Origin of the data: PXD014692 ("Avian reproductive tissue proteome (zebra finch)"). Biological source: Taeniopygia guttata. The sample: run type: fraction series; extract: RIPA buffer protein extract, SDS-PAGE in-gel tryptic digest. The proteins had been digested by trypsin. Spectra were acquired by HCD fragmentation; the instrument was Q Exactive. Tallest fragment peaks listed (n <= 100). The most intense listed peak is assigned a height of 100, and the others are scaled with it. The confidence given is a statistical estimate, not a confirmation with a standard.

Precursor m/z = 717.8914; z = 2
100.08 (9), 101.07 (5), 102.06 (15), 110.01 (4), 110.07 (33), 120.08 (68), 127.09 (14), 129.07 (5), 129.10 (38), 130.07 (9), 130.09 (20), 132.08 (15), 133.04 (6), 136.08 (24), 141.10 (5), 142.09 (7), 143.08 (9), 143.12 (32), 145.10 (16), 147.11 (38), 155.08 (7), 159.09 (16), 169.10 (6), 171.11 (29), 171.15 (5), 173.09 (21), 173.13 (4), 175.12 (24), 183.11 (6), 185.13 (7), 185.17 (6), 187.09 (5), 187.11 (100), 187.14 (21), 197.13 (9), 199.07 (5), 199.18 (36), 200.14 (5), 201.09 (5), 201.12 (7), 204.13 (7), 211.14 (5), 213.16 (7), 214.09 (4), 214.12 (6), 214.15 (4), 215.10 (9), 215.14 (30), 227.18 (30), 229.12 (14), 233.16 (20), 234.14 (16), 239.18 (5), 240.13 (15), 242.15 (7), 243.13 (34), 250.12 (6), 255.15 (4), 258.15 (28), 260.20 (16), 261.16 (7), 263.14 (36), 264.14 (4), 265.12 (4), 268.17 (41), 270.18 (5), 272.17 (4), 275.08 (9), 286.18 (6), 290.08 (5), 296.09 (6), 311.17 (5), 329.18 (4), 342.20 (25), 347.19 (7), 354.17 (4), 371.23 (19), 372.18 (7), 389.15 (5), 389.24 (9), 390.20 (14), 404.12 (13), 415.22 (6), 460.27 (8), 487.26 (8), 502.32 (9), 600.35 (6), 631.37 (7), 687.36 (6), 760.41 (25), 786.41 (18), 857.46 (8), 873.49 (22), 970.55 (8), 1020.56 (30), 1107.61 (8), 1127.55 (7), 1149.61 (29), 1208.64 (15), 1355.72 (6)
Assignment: ATLEFLEEIELK
Confidence: 0.99
Other candidates: -
Mods: none
Chemical formula: C66H107N13O22
Error: +2.0 ppm
Bonds covered: 10 of 11
Precursor neutral mass: 1433.768 Da
Order taken from the database: A1-T2
Interpreted peaks:
102.06,imm. E
120.08,imm. F
129.10,y1-H2O
130.09,y1-NH3
145.10,a2
147.11,y1
155.08,b2-H2O
173.09,b2
260.20,y2
268.17,b3-H2O
286.18,b3
354.17,int. LEE-H2O
371.23,y3-H2O
372.18,int. LEE
389.24,y3
390.20,int. LEF
415.22,b4
502.32,y4
631.37,y5
760.41,y6
786.41,b7-H2O
873.49,y7
1020.56,y8
1149.61,y9